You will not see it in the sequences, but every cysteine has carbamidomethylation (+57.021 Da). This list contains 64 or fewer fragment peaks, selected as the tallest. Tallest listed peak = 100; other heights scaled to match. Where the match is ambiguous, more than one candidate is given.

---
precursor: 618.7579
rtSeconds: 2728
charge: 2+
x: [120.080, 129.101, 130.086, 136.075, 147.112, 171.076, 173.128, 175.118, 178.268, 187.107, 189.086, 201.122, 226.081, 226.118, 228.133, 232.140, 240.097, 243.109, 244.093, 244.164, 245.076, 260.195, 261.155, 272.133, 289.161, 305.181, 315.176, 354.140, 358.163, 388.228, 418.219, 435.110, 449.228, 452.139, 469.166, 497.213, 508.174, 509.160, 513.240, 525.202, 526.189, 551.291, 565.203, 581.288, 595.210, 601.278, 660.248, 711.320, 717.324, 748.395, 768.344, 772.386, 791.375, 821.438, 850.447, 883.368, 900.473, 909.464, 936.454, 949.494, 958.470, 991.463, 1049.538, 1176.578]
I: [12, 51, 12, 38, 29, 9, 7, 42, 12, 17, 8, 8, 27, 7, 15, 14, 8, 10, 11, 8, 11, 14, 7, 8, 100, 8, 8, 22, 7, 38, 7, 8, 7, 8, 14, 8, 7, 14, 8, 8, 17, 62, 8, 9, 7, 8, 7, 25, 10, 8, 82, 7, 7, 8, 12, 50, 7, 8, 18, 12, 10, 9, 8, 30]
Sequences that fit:
  [Gln->pyro-Glu]-QNQDGCYVGGR | almost certain, 99%
PTMs: cyclisation to pyroglutamate on the N-terminus
Mass error: +1.9 ppm
Share of listed intensity explained: 55%
Precursor neutral mass: 1235.501 Da
Order taken from the database: Q1-N2
Annotated peaks: 136.075 imm(Y), 175.118 y1, 226.081 b2, 232.140 y2, 243.109 internal-NQ, 244.093 internal-QD, 272.133 y3-NH3, 289.161 y3, 354.140 b3, 388.228 y4, 452.139 b4-NH3, 469.166 b4, 497.213 y9-H2O++, 508.174 b5-H2O, 509.160 b5-NH3, 526.189 b5, 551.291 y5, 711.320 y6, 768.344 y7, 883.368 y8

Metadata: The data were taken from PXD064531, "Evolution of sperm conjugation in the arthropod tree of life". Digested with trypsin. MS/MS acquired on Orbitrap Fusion Lumos.